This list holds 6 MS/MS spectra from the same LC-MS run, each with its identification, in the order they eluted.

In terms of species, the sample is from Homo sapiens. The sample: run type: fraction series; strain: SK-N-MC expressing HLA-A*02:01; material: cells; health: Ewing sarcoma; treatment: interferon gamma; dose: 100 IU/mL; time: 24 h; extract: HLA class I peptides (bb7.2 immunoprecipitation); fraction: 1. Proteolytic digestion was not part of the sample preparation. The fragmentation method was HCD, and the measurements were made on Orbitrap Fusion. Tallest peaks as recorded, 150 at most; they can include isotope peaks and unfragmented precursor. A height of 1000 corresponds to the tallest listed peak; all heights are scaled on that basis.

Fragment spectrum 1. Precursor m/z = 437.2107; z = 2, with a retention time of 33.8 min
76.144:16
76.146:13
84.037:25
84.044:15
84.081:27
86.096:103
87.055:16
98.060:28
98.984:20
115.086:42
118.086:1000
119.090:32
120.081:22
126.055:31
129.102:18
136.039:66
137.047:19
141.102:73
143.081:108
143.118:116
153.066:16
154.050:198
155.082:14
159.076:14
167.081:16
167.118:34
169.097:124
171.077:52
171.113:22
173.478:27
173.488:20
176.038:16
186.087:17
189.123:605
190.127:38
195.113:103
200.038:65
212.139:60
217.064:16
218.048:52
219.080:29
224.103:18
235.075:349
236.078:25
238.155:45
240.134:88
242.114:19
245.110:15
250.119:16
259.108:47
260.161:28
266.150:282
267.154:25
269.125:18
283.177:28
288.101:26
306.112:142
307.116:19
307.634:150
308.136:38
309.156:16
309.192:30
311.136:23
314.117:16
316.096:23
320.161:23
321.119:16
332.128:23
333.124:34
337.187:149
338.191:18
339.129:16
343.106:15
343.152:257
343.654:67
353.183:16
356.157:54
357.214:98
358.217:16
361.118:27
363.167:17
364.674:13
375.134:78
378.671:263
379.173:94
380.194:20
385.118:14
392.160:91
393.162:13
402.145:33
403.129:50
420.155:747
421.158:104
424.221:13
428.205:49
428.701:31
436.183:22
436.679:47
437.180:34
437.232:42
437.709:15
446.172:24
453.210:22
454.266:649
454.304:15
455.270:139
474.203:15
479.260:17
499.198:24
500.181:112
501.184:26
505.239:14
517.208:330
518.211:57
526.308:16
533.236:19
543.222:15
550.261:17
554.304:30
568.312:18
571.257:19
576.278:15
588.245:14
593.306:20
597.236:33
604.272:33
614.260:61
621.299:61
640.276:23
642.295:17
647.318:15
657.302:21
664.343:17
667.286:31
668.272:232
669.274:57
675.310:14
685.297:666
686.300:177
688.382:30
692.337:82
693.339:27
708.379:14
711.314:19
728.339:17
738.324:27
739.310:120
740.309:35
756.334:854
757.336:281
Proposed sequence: SM[+15.9949]ANPPAAV
Match confidence: near certain, 99%
Other possibilities: none close
Mass error: +0.7 ppm
Protein match: Cytoplasmic dynein 1 heavy chain 1 (DYNC1H1, Q14204)
Position in protein: 3309-3317
Assigned peaks: 118.086 (y1+), 189.123 (y2+), 260.161 (y3+), 357.214 (y4+), 454.266 (y5+), 568.312 (y6+), 235.075 (b2+), 306.112 (b3+), 420.155 (b4+), 517.208 (b5+), 614.260 (b6+), 685.297 (b7+), 756.334 (b8+), 171.113 (y2-H2O+), 171.077 (b2-CH4SO+), 217.064 (b2-H2O+), 242.114 (b3-CH4SO+), 288.101 (b3-H2O+), 356.157 (b4-CH4SO+), 402.145 (b4-H2O+), 403.129 (b4-NH3+), 453.210 (b5-CH4SO+), 499.198 (b5-H2O+), 500.181 (b5-NH3+), 550.261 (b6-CH4SO+), 597.236 (b6-NH3+), 621.299 (b7-CH4SO+), 667.286 (b7-H2O+), 668.272 (b7-NH3+), 692.337 (b8-CH4SO+), 738.324 (b8-H2O+), 739.310 (b8-NH3+), 392.160 (a4+), 657.302 (a7+), 728.339 (a8+), 428.205 (p-H2O++), 428.701 (p-NH3++), 115.086 (internal AA-CO), 141.102 (internal PA-CO), 143.081 (internal AA), 167.118 (internal PP-CO), 169.097 (internal PA), 186.087 (internal AN), 195.113 (internal PP), 219.080 (internal M[+15.9949]A), 240.134 (internal PAA), 266.150 (internal PPA), 309.156 (internal NPP), 333.124 (internal M[+15.9949]AN), 337.187 (internal PPAA), 380.194 (internal ANPP), 87.055 (immonium N), 119.090 (y1+ isotope), 190.127 (y2+ isotope), 236.078 (b2+ isotope), 267.154 (internal PPA isotope), 307.116 (b3+ isotope), 338.191 (internal PPAA isotope), 358.217 (y4+ isotope), 393.162 (a4+ isotope), 421.158 (b4+ isotope), 455.270 (y5+ isotope), 501.184 (b5-NH3+ isotope), 518.211 (b5+ isotope), 669.274 (b7-NH3+ isotope), 686.300 (b7+ isotope), 693.339 (b8-CH4SO+ isotope), 740.309 (b8-NH3+ isotope), 757.336 (b8+ isotope)

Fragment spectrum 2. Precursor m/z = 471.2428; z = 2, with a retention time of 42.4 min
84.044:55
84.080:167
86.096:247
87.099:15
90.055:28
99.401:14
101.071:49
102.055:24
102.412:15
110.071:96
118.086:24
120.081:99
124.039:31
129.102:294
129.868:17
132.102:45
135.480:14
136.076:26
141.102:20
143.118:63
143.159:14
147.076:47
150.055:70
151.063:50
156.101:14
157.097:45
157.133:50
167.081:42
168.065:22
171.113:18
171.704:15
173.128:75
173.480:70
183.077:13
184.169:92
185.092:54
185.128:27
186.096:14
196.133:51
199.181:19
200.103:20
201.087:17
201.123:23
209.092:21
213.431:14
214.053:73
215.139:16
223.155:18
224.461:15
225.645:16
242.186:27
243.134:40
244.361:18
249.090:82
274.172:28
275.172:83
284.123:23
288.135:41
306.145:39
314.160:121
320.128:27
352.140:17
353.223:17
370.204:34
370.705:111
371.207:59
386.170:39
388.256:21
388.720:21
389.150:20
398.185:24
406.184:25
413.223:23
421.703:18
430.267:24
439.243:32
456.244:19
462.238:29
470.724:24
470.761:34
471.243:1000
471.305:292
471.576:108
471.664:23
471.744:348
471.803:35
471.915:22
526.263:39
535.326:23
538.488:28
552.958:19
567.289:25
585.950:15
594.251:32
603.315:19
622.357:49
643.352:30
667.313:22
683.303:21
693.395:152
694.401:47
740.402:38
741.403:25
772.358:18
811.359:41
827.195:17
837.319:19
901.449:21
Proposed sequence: TM[+15.9949]ASFLKGA
Match confidence: near certain, 99%
Other possibilities: none close
Mass error: +2.4 ppm
Protein match: Drebrin-like protein (DBNL, Q9UJU6)
Position in protein: 103-111
Assigned peaks: 90.055 (y1+), 147.076 (y2+), 275.172 (y3+), 388.256 (y4+), 535.326 (y5+), 622.357 (y6+), 693.395 (y7+), 249.090 (b2+), 320.128 (b3+), 667.313 (b6+), 185.092 (b2-CH4SO+), 389.150 (b4-H2O+), 603.315 (b6-CH4SO+), 439.243 (p-CH4SO++), 462.238 (p-H2O++), 471.243 (p++), 288.135 (internal ASF-H2O), 306.145 (internal ASF), 84.080 (immonium K-NH3), 86.096 (immonium L/I), 120.081 (immonium F), 87.099 (immonium L/I isotope), 186.096 (b2-CH4SO+ isotope), 694.401 (y7+ isotope)

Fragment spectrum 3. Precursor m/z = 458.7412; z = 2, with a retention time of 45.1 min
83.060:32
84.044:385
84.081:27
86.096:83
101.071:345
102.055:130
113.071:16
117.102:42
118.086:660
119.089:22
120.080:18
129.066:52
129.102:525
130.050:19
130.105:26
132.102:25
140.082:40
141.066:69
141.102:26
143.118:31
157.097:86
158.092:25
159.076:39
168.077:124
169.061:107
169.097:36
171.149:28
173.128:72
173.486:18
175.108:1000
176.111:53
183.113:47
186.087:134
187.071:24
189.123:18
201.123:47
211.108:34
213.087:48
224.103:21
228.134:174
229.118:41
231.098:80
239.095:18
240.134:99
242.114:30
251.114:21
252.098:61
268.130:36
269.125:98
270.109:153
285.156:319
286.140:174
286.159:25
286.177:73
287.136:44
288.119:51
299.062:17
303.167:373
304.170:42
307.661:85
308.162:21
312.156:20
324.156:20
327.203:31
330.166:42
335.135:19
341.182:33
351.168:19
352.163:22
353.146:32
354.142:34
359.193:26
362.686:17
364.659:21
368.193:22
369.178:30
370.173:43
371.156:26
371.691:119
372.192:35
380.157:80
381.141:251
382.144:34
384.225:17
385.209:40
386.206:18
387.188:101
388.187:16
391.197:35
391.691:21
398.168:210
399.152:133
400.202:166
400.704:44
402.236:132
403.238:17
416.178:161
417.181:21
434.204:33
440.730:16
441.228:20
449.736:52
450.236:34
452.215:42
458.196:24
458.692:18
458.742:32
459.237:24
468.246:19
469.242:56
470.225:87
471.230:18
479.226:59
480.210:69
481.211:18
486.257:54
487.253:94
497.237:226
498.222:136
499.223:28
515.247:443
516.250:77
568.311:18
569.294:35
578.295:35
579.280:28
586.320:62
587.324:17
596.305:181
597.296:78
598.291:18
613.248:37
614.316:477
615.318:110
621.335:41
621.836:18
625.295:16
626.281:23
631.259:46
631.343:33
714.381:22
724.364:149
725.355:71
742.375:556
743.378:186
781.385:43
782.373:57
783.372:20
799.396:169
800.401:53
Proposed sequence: QGTEVVQGV
Match confidence: near certain, 99%
Other possibilities: none close
Mass error: +1.8 ppm
Protein match: Eukaryotic translation initiation factor 3 subunit H (EIF3H, O15372)
Position in protein: 58-66
Assigned peaks: 118.086 (y1+), 175.108 (y2+), 303.167 (y3+), 402.236 (y4+), 186.087 (b2+), 287.136 (b3+), 416.178 (b4+), 515.247 (b5+), 614.316 (b6+), 742.375 (b7+), 799.396 (b8+), 157.097 (y2-H2O+), 285.156 (y3-H2O+), 286.140 (y3-NH3+), 384.225 (y4-H2O+), 385.209 (y4-NH3+), 168.077 (b2-H2O+), 169.061 (b2-NH3+), 269.125 (b3-H2O+), 270.109 (b3-NH3+), 398.168 (b4-H2O+), 399.152 (b4-NH3+), 497.237 (b5-H2O+), 498.222 (b5-NH3+), 596.305 (b6-H2O+), 724.364 (b7-H2O+), 725.355 (b7-NH3+), 781.385 (b8-H2O+), 782.373 (b8-NH3+), 101.071 (a1+), 158.092 (a2+), 487.253 (a5+), 586.320 (a6+), 714.381 (a7+), 449.736 (p-H2O++), 458.742 (p++), 141.066 (internal GT-H2O), 159.076 (internal GT), 201.123 (internal EV-CO), 211.108 (internal EV-H2O), 213.087 (internal TE-H2O), 228.134 (internal VQ), 229.118 (internal EV), 231.098 (internal TE), 288.119 (internal GTE), 312.156 (internal TEV-H2O), 327.203 (internal VVQ), 330.166 (internal TEV), 387.188 (internal GTEV), 84.044 (immonium E-H2O), 102.055 (immonium E), 119.089 (y1+ isotope), 176.111 (y2+ isotope), 286.159 (y3-H2O+ isotope), 304.170 (y3+ isotope), 403.238 (y4+ isotope), 417.181 (b4+ isotope), 450.236 (p-H2O++ isotope), 499.223 (b5-NH3+ isotope), 516.250 (b5+ isotope), 587.324 (a6+ isotope), 615.318 (b6+ isotope), 743.378 (b7+ isotope), 783.372 (b8-NH3+ isotope), 800.401 (b8+ isotope)

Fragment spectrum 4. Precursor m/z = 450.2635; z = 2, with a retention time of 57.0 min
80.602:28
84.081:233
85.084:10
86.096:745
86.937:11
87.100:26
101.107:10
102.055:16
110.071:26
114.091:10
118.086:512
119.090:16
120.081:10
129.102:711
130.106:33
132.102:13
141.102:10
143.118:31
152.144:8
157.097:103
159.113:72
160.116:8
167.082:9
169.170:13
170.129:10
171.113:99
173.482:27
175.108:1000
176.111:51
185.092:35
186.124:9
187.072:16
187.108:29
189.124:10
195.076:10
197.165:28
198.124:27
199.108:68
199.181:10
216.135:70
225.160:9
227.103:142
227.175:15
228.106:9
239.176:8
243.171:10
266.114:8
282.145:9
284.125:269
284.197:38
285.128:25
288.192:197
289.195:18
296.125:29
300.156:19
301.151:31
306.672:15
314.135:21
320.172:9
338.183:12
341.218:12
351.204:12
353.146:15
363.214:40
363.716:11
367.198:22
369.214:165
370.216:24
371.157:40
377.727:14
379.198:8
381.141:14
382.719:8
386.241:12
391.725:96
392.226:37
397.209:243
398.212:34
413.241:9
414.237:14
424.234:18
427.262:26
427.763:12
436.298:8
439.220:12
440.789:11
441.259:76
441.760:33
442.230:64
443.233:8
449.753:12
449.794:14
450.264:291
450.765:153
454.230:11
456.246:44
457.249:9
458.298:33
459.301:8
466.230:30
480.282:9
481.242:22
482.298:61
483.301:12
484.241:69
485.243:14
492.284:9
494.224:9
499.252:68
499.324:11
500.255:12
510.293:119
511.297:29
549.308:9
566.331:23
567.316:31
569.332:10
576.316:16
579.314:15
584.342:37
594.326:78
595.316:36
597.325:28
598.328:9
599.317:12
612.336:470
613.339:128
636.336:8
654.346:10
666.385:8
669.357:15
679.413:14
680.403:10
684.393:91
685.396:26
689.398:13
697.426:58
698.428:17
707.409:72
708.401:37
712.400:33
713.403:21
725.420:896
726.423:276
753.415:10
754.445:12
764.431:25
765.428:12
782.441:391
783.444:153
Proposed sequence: KSPEGLLGV
Match confidence: near certain, 99%
Other possibilities: none close
Mass error: +0.1 ppm
Protein match: Mediator of RNA polymerase II transcription subunit 24 (MED24, O75448)
Position in protein: 430-438
Assigned peaks: 118.086 (y1+), 175.108 (y2+), 288.192 (y3+), 458.298 (y5+), 684.393 (y7+), 216.135 (b2+), 442.230 (b4+), 499.252 (b5+), 612.336 (b6+), 306.672 (b6++), 725.420 (b7+), 363.214 (b7++), 782.441 (b8+), 391.725 (b8++), 157.097 (y2-H2O+), 569.332 (y6-H2O+), 666.385 (y7-H2O+), 753.415 (y8-H2O+), 198.124 (b2-H2O+), 199.108 (b2-NH3+), 481.242 (b5-H2O+), 594.326 (b6-H2O+), 595.316 (b6-NH3+), 707.409 (b7-H2O+), 764.431 (b8-H2O+), 382.719 (b8-H2O++), 101.107 (a1+), 414.237 (a4+), 584.342 (a6+), 697.426 (a7+), 754.445 (a8+), 441.259 (p-H2O++), 450.264 (p++), 143.118 (internal GL-CO), 167.082 (internal SP-H2O), 171.113 (internal GL), 185.092 (internal SP), 187.072 (internal EG), 199.181 (internal LL-CO), 227.103 (internal PE), 227.175 (internal LL), 266.114 (internal PEG-H2O), 282.145 (internal EGL-H2O), 284.125 (internal PEG), 284.197 (internal GLL), 296.125 (internal SPE-H2O), 300.156 (internal EGL), 314.135 (internal SPE), 341.218 (internal GLLG), 371.157 (internal SPEG), 397.209 (internal PEGL), 413.241 (internal EGLL), 510.293 (internal PEGLL), 567.316 (internal PEGLLG), 84.081 (immonium K-NH3), 86.096 (immonium L/I), 102.055 (immonium E), 85.084 (immonium K-NH3 isotope), 87.100 (immonium L/I isotope), 119.090 (y1+ isotope), 176.111 (y2+ isotope), 228.106 (internal PE isotope), 285.128 (internal PEG isotope), 289.195 (y3+ isotope), 363.716 (b7++ isotope), 392.226 (b8++ isotope), 398.212 (internal PEGL isotope), 441.760 (p-H2O++ isotope), 443.233 (b4+ isotope), 450.765 (p++ isotope), 459.301 (y5+ isotope), 500.255 (b5+ isotope), 511.297 (internal PEGLL isotope), 613.339 (b6+ isotope), 685.396 (y7+ isotope), 698.428 (a7+ isotope), 726.423 (b7+ isotope), 765.428 (b8-H2O+ isotope), 783.444 (b8+ isotope)

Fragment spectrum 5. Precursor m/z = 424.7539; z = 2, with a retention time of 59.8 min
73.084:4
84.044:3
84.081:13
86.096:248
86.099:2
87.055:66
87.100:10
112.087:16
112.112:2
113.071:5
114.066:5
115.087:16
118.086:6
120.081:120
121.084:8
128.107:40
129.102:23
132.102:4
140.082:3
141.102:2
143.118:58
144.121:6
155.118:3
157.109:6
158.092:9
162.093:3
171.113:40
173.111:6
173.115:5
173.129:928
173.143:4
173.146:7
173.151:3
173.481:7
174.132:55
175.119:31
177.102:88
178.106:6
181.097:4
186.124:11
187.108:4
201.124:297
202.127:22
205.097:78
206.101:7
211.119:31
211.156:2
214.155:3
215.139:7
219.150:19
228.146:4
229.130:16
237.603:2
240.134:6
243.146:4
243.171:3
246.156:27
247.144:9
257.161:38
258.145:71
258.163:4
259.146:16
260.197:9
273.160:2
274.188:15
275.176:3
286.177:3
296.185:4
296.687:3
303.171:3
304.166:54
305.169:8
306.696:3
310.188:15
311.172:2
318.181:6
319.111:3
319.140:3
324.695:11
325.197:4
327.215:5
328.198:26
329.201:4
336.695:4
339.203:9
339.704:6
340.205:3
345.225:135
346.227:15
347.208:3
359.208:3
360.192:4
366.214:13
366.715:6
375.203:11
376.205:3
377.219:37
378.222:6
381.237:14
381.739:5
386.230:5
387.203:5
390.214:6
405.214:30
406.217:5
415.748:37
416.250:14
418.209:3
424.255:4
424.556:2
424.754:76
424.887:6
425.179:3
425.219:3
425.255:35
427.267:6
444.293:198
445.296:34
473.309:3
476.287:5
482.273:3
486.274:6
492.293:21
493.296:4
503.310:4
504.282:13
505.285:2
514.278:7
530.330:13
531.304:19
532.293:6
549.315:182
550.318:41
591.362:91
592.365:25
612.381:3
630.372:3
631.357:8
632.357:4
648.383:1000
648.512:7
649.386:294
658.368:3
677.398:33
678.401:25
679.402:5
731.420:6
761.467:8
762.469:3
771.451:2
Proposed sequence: SLGFVARV
Match confidence: near certain, 99%
Other possibilities: none close
Mass error: +2.0 ppm
Protein match: TBC1 domain family member 4 (TBC1D4, O60343)
Position in protein: 1097-1104
Assigned peaks: 118.086 (y1+), 274.188 (y2+), 345.225 (y3+), 444.293 (y4+), 591.362 (y5+), 296.185 (y5++), 648.383 (y6+), 324.695 (y6++), 761.467 (y7+), 381.237 (y7++), 201.124 (b2+), 258.145 (b3+), 405.214 (b4+), 504.282 (b5+), 731.420 (b7+), 366.214 (b7++), 257.161 (y2-NH3+), 327.215 (y3-H2O+), 328.198 (y3-NH3+), 427.267 (y4-NH3+), 631.357 (y6-NH3+), 240.134 (b3-H2O+), 387.203 (b4-H2O+), 486.274 (b5-H2O+), 173.129 (a2+), 377.219 (a4+), 476.287 (a5+), 415.748 (p-H2O++), 424.754 (p++), 143.118 (internal LG-CO), 171.113 (internal LG), 177.102 (internal GF-CO), 205.097 (internal GF), 219.150 (internal FV-CO), 228.146 (internal AR), 247.144 (internal FV), 304.166 (internal GFV), 318.181 (internal LGF), 375.203 (internal GFVA), 86.096 (immonium L/I), 112.087 (immonium R-NH3), 120.081 (immonium F), 87.100 (immonium L/I isotope), 121.084 (immonium F isotope), 144.121 (internal LG-CO isotope), 178.106 (internal GF-CO isotope), 202.127 (b2+ isotope), 206.101 (internal GF isotope), 258.163 (y2-NH3+ isotope), 259.146 (b3+ isotope), 305.169 (internal GFV isotope), 325.197 (y6++ isotope), 329.201 (y3-NH3+ isotope), 346.227 (y3+ isotope), 366.715 (b7++ isotope), 376.205 (internal GFVA isotope), 378.222 (a4+ isotope), 381.739 (y7++ isotope), 406.217 (b4+ isotope), 416.250 (p-H2O++ isotope), 445.296 (y4+ isotope), 505.285 (b5+ isotope), 592.365 (y5+ isotope), 632.357 (y6-NH3+ isotope), 649.386 (y6+ isotope), 762.469 (y7+ isotope)

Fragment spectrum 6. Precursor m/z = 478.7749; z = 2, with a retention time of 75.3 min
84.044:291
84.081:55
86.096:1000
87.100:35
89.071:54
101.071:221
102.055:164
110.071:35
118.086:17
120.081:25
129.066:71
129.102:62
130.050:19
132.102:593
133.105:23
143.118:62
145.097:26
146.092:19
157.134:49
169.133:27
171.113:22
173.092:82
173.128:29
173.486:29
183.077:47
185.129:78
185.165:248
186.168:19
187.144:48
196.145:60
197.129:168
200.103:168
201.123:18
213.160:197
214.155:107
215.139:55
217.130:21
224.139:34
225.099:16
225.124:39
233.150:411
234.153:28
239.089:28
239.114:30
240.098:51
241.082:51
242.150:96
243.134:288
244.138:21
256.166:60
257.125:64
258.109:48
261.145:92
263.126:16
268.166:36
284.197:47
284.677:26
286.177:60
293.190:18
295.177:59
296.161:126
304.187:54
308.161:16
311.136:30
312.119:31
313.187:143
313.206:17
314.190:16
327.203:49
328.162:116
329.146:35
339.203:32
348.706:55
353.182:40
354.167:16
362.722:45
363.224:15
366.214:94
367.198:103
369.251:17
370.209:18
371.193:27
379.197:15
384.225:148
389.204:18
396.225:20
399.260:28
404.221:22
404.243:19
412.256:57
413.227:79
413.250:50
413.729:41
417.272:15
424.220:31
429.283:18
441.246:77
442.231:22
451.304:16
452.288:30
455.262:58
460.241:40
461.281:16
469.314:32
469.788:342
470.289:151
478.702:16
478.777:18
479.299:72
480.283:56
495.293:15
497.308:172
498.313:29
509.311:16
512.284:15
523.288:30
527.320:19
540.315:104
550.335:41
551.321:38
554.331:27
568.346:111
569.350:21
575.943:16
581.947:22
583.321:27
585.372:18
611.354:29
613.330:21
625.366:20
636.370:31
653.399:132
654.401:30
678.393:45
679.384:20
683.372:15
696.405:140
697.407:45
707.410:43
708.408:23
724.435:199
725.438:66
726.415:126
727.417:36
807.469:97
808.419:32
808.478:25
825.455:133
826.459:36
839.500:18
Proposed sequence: QIAAIAQEL
Match confidence: near certain, 99%
Other possibilities: none close
Mass error: +1.5 ppm
Assigned peaks: 132.102 (y1+), 261.145 (y2+), 389.204 (y3+), 460.241 (y4+), 242.150 (b2+), 313.187 (b3+), 384.225 (b4+), 497.308 (b5+), 568.346 (b6+), 696.405 (b7+), 825.455 (b8+), 243.134 (y2-H2O+), 371.193 (y3-H2O+), 442.231 (y4-H2O+), 224.139 (b2-H2O+), 225.124 (b2-NH3+), 295.177 (b3-H2O+), 296.161 (b3-NH3+), 366.214 (b4-H2O+), 367.198 (b4-NH3+), 550.335 (b6-H2O+), 551.321 (b6-NH3+), 678.393 (b7-H2O+), 679.384 (b7-NH3+), 808.419 (b8-NH3+), 101.071 (a1+), 214.155 (a2+), 469.314 (a5+), 478.777 (p++), 157.134 (internal IA-CO), 185.129 (internal IA), 200.103 (internal AQ), 240.098 (internal QE-H2O), 256.166 (internal IAA), 258.109 (internal QE), 311.136 (internal AQE-H2O), 327.203 (internal AAIA), 329.146 (internal AQE), 369.251 (internal IAAI), 84.044 (immonium E-H2O), 86.096 (immonium L/I), 102.055 (immonium E), 87.100 (immonium L/I isotope), 133.105 (y1+ isotope), 244.138 (y2-H2O+ isotope), 314.190 (b3+ isotope), 498.313 (b5+ isotope), 569.350 (b6+ isotope), 697.407 (b7+ isotope), 826.459 (b8+ isotope)